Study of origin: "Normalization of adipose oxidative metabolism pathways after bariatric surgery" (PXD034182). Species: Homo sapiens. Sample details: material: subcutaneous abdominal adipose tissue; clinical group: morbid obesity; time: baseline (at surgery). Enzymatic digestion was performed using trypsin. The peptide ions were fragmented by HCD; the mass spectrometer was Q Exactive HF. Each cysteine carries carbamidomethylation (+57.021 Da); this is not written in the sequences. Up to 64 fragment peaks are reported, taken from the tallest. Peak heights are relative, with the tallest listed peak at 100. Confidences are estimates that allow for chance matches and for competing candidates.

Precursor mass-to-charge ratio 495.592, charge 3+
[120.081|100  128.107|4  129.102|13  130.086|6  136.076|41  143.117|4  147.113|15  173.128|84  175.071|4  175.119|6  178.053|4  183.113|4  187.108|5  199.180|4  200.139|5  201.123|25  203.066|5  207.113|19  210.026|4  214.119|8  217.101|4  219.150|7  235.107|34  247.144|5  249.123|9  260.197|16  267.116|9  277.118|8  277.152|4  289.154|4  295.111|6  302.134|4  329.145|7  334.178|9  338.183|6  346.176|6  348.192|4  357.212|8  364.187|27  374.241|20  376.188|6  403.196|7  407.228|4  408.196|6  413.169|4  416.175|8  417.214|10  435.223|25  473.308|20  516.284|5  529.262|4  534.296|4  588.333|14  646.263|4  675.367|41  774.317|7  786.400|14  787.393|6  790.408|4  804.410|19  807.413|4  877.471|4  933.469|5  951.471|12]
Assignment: SIYAVFESDVNLK
Assignment confidence: near certain
Mods: none
Calculated mass: 1483.7559 Da
Interpreted peaks: 120.08 is imm F | 173.13 is a2+ | 675.37 is y6+ | 136.08 is imm Y | 235.11 is int YA | 364.19 is b3+ | 435.22 is b4+ | 201.12 is b2+ | 374.24 is y3+ | 473.31 is y4+ | 804.41 is y7+ | 207.11 is int YA-CO | 260.20 is y2+ | 147.11 is y1+ | 786.40 is y7-H2O+ | 588.33 is y5+ | 129.10 is y1-H2O+ | 951.47 is y8+ | 417.21 is b4-H2O+ | 334.18 is int YAV | 249.12 is int FE-CO | 277.12 is int FE | 357.21 is y3-NH3+ | 416.18 is int SDVN | 214.12 is int VN | 219.15 is int VF-CO | 329.15 is int DVN | 130.09 is y1-NH3+ | 346.18 is b3-H2O+ | 338.18 is y6++ | 376.19 is int VFE | 516.28 is b5-H2O+ | 933.47 is y8-H2O+ | 247.14 is int VF | 203.07 is int SD | 302.13 is int SDV | 407.23 is a4+ | 534.30 is b5+ | 183.11 is b2-H2O+ | 348.19 is int IYA | 175.07 is int SD-CO